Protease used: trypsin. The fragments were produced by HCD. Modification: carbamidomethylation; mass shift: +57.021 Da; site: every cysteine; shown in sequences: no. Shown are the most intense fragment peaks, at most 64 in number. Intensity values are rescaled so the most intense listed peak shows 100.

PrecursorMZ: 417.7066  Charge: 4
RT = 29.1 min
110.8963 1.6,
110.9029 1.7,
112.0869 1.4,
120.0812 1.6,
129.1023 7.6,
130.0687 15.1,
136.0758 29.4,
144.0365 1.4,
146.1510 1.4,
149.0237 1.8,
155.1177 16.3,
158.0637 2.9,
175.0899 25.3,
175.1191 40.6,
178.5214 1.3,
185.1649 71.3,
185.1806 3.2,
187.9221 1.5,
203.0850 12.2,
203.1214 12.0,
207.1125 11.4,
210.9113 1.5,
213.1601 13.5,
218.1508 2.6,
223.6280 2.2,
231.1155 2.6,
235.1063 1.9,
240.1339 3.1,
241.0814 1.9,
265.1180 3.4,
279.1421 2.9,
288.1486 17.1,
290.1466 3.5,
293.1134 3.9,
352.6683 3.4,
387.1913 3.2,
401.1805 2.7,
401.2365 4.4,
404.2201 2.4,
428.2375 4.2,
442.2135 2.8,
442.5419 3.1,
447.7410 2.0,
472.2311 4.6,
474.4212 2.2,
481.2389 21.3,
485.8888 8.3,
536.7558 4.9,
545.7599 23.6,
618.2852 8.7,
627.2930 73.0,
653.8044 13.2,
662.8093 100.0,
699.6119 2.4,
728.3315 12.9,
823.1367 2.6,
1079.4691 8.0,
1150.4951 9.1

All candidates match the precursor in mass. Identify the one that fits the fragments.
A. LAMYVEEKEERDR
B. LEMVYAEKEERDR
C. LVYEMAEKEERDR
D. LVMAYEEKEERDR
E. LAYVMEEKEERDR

D; LVMAYEEKEERDR. A count of matched b and y ions gives 7 for A, 6 for B, 9 for C, 13 for D and 7 for E.

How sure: 0.99
Matched peaks:
y10++ 662.8093
y9++ 627.2930
a2 185.1649
y1 175.1191
imm(Y) 136.0758
internal-MA-CO 175.0899
y8++ 545.7599
y7++ 481.2389
y4++ 288.1486
b2 213.1601
y10-H2O++ 653.8044
y11++ 728.3315
internal-MA 203.0850
internal-VM-CO 203.1214
internal-AY-CO 207.1125
y9-H2O++ 618.2852
y11+++ 485.8888
y8-H2O++ 536.7558
y7-H2O++ 472.2311
y3-H2O 428.2375
internal-YE 293.1134
y2 290.1466
y5++ 352.6683
internal-YE-CO 265.1180
y4-H2O++ 279.1421
y10+++ 442.2135
internal-ERD 401.1805
internal-VM 231.1155
y3++ 223.6280
internal-AY 235.1063
imm(R-NH3) 112.0869